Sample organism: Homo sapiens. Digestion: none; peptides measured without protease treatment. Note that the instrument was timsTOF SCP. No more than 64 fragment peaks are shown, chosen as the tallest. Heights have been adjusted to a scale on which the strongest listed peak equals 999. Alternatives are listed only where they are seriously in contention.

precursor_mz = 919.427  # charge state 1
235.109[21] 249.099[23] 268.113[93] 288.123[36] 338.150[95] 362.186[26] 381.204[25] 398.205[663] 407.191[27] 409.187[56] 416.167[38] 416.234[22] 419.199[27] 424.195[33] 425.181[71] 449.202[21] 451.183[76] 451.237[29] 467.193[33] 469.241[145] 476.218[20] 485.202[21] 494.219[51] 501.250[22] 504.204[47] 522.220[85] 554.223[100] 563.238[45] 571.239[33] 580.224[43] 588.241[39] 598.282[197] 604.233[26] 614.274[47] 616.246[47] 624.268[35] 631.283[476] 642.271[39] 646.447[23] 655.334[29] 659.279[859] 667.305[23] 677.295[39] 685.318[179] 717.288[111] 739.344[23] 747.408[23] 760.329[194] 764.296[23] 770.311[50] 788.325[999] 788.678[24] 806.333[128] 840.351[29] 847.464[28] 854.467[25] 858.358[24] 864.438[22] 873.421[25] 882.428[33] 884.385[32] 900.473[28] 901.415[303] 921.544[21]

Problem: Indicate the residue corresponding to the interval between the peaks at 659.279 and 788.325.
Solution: Here the gap is 129.046, a match for glutamate (E) with its residue mass of 129.043.

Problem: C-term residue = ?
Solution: Leucine or isoleucine, L/I.

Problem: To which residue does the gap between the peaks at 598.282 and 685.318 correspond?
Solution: Gap of 87.036 observed, consistent with residue mass 87.032 for serine (S).

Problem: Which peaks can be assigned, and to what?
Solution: 398.205 [y3 +HEI], 469.241 [y4 +A], 598.282 [y5 +E], 685.318 [y6 +S], 235.109 [b2 +AY], 451.183 [b4 +SE], 522.220 [b5 +A], 659.279 [b6 +H], 788.325 [b7 +E], 451.237 [y4-H2O], 667.305 [y6-H2O], 504.204 [b5-H2O], 770.311 [b7-H2O], 494.219 [a5], 631.283 [a6], 760.329 [a7], 901.415 [parent-H2O], 288.123 [int(SEA)], 338.150 [int(EAH)], 425.181 [int(SEAH)], 467.193 [int(EAHE)]

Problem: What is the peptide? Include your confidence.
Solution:
#1 AYSEAHEI | secure, 99%

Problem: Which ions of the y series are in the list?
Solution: y3, y4, y5 and y6.